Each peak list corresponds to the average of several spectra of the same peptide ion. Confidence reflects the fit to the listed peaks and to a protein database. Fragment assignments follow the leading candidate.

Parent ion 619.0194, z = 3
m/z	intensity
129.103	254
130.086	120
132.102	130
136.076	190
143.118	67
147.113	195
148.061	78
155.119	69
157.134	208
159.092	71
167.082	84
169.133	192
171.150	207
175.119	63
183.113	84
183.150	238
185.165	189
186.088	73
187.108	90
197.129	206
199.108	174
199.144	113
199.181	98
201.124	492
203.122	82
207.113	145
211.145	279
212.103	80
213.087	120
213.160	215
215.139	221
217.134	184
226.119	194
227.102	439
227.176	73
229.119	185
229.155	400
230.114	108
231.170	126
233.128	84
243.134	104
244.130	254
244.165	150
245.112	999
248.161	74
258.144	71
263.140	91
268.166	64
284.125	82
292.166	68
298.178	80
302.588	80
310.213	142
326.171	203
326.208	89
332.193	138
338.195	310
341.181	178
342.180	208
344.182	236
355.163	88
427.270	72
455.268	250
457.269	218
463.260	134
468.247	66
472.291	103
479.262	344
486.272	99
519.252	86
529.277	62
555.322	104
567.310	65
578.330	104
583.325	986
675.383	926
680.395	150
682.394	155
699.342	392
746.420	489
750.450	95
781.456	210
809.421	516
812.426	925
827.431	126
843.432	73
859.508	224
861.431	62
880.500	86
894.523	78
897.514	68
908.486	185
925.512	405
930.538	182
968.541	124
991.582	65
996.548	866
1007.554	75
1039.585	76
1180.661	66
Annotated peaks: y1 at 147.113, y3 at 332.193, y4 at 479.262, y5 at 578.330, y6 at 675.383, y6^2+ at 338.195, y7 at 746.420, y8 at 859.508, y9 at 930.538, b5 at 699.342, b6 at 812.426, b7 at 925.512, b7^2+ at 463.260, b8 at 996.548, b9^2+ at 555.322, b10 at 1180.661, y1-H2O at 129.103, y1-NH3 at 130.086, y2-NH3 at 258.144, b7-NH3 at 908.486, a7 at 897.514, a8 at 968.541, internal APV at 268.166, internal PVFGQ at 529.277
First choice: QLR[+43.0058]EELLAIAPVFGQK
Confidence: confident
Alternatives: none
Modifications: carbamylation on R3
Bond coverage: 10 of 15
From protein: Stringent starvation protein A (sspA, P0ACA3)
Order taken from the database: Q1-E5, G14-Q15

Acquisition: This one is from Escherichia coli. The fragments were produced by HCD.